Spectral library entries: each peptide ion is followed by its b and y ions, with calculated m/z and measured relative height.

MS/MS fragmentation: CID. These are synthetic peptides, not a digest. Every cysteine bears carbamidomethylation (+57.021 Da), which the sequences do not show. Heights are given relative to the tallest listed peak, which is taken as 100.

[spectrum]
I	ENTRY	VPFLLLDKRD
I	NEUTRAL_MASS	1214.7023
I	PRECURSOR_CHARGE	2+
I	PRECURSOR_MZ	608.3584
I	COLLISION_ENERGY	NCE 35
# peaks
197.128 2 b2
290.146 3 y2
344.197 6 b3
380.222 2 y6++
418.241 62 y3
436.764 3 y7++
457.281 8 b4
510.298 20 y8++
533.268 15 y4
541.840 23 b9++
558.824 100 y9++
570.365 10 b5
646.352 22 y5
683.449 5 b6
759.436 25 y6
798.476 36 b7
872.520 12 y7
926.571 1 b8
1019.588 13 y8
1116.641 2 y9

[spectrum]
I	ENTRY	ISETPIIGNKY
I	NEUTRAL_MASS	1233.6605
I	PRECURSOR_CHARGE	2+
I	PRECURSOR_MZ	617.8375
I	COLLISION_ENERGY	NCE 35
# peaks
182.081 2 y1
201.123 7 b2
310.176 9 y2
330.166 3 b3
402.734 6 y7++
424.219 4 y3
431.214 29 b4
481.241 53 y4
517.779 4 y9++
527.301 2 b10++
528.266 6 b5
561.295 6 y10++
594.325 100 y5
641.350 49 b6
707.409 3 y6
754.435 32 b7
804.461 68 y7
811.456 4 b8
905.509 25 y8
925.499 10 b9
1034.552 21 y9
1053.594 4 b10
1121.584 12 y10

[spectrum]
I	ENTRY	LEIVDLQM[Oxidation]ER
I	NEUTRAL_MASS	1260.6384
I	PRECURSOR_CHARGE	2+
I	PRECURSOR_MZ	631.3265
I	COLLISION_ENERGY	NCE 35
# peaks
243.134 39 b2
304.162 8 y2
356.218 32 b3
404.187 2 y6++
451.197 22 y3
453.721 4 y7++
455.286 19 b4
510.263 49 y8++
570.313 17 b5
574.784 11 y9++
579.255 41 y4
683.397 16 b6
692.340 24 y5
807.367 100 y6
811.456 10 b7
906.435 65 y7
958.491 8 b8
1019.519 39 y8
1087.534 11 b9
1148.562 2 y9

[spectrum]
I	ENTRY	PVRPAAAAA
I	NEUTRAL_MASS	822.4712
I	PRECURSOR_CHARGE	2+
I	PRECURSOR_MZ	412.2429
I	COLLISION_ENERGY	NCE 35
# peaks
161.092 6 y2
225.645 1 b4++
232.129 2 y3
296.682 10 b6++
303.166 2 y4
314.182 3 y7++
332.200 17 b7++
353.230 13 b3
363.716 9 y8++
367.719 100 b8++
374.203 10 y5
450.282 3 b4
471.256 11 y6
521.319 3 b5
592.357 4 b6
627.357 3 y7
663.394 21 b7
734.431 6 b8

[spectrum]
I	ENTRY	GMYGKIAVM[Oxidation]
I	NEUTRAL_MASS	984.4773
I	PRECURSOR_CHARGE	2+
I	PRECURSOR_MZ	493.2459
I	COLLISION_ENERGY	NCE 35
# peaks
166.053 18 y1
189.069 17 b2
265.122 32 y2
336.159 5 y3
352.133 17 b3
399.215 100 y7++
409.154 4 b4
449.243 7 y4
464.735 2 y8++
537.249 5 b5
577.338 6 y5
634.359 53 y6
650.333 7 b6
721.370 39 b7
797.423 88 y7
820.439 38 b8

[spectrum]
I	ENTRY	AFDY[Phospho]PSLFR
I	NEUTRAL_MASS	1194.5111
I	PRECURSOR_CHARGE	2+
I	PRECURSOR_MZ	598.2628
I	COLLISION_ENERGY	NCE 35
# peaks
175.119 3 y1
219.113 9 b2
261.655 2 y4++
322.187 10 y2
334.140 9 b3
431.697 1 y6++
435.271 3 y3
489.210 33 y7++
522.303 3 y4
562.744 30 y8++
577.169 58 b4
619.356 100 y5
674.222 2 b5
761.254 2 b6
862.386 20 y6
874.338 7 b7
977.413 71 y7
1021.407 7 b8

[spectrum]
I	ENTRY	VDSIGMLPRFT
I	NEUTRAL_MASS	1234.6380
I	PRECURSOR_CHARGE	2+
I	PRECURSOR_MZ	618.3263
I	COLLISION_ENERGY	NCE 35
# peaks
215.103 5 b2
267.134 3 y2
302.135 7 b3
415.219 7 b4
423.235 2 y3
467.763 3 y8++
472.240 6 b5
485.263 2 b9++
511.279 10 y9++
520.288 100 y4
558.797 31 b10++
568.792 33 y10++
603.281 12 b6
633.372 37 y5
716.365 37 b7
764.412 13 y6
813.417 1 b8
821.434 59 y7
934.518 4 y8
969.519 3 b9
1021.550 7 y9
1116.587 4 b10